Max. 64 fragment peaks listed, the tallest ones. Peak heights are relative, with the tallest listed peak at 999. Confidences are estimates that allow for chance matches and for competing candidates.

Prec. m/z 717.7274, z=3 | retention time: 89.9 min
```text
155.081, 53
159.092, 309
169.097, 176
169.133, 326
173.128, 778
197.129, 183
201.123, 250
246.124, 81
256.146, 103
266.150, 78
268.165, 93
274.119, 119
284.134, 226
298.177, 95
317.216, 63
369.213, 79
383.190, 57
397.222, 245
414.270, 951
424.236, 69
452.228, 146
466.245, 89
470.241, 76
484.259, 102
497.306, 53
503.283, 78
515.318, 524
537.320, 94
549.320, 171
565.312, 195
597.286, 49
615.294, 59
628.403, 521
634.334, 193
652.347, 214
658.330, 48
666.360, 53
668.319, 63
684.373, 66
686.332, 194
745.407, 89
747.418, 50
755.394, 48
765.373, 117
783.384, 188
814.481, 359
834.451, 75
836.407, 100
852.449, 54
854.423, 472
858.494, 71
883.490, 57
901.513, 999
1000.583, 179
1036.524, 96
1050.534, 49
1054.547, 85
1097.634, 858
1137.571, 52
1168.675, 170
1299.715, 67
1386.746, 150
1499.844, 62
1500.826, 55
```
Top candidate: SLPAPWLSMAPVSWITPGLK [very strong]
Theoretical neutral mass: 2150.1598 Da
Explained intensity: 81%
Backbone bonds with an ion: 15 of 19
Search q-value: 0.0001
Observed mass: 2150.160 Da
Residues whose order the peaks leave open: S1-L2, P5-W6, G18-K20
Interpreted peaks: {"155.081": "internal PG", "159.092": "imm(W)", "169.097": "internal PA", "169.133": "internal PV-CO", "173.128": "a2", "197.129": "internal PV", "201.123": "b2", "246.124": "internal SW-CO", "266.150": "internal PAP", "268.165": "internal APV", "274.119": "internal SW", "298.177": "b3", "317.216": "y3", "369.213": "b4", "397.222": "internal PWL", "414.270": "y4", "452.228": "internal PAPW", "470.241": "internal PVSW", "484.259": "internal PWLS", "497.306": "y5-H2O", "515.318": "y5", "549.320": "y10++", "565.312": "internal PAPWL", "615.294": "internal PWLSM", "628.403": "y6", "634.334": "b6-H2O", "652.347": "b6", "684.373": "internal PVSWIT", "686.332": "internal PWLSMA", "747.418": "b7-H2O", "814.481": "y7", "834.451": "b8-H2O", "901.513": "y8", "1000.583": "y9", "1036.524": "b10-H2O", "1054.547": "b10", "1097.634": "y10", "1168.675": "y11", "1299.715": "y12", "1386.746": "y13", "1499.844": "y14"}

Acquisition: Source species: Homo sapiens. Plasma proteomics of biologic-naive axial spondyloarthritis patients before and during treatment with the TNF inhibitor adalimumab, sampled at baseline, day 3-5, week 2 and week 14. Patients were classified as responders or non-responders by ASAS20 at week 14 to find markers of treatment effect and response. The sample: material: depleted plasma; treatment: adalimumab; clinical group: axial spondyloarthritis, non-responder. Peptides were generated by digestion with trypsin. Run on Q Exactive HF.